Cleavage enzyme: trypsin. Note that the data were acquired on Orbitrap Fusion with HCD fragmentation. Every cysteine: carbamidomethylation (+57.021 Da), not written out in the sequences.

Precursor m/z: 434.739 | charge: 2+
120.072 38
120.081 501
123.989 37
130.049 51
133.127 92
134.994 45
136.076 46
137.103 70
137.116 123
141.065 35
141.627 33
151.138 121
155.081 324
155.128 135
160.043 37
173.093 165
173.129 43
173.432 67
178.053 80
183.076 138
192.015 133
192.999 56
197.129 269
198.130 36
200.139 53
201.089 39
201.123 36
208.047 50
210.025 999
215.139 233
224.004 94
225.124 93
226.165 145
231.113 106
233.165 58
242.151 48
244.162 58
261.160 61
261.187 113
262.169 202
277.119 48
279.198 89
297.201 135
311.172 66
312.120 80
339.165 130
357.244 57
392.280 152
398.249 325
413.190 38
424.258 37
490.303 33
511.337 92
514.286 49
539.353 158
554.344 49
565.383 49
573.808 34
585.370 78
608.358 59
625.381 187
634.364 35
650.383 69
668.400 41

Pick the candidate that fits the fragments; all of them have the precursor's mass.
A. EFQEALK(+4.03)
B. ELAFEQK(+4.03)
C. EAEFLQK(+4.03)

EAEFLQK(+4.03), option C.

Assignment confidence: high
Labelled peaks: imm F (120.081) | y1-18 (133.127) | y1 (151.138) | a2 (173.093) | b2-18 (183.076) | b2 (201.089) | y2-18 (261.187) | y2-17 (262.169) | y2 (279.198) | b3-18 (312.120) | y3 (392.280) | y4 (539.353) | y5-18 (650.383) | y5 (668.400)